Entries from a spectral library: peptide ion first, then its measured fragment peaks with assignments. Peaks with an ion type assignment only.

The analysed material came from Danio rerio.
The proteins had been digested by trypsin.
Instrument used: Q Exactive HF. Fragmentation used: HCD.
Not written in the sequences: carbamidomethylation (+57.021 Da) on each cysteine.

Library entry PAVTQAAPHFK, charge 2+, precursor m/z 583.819
141.102 43 a2
147.113 17 y1
169.097 100 b2
268.164 44 b3
294.180 21 y2
311.172 18 int(VTQ-H2O)
329.180 12 int(VTQ)
382.185 10 int(PHF)
480.246 12 b5-NH3
497.268 10 b5
528.292 54 y4
599.330 15 y5
670.365 38 y6
781.408 12 y7-NH3
798.426 24 y7
881.464 11 y8-H2O
899.472 69 y8
998.542 41 y9
1069.574 18 y10
Probability correct: 99%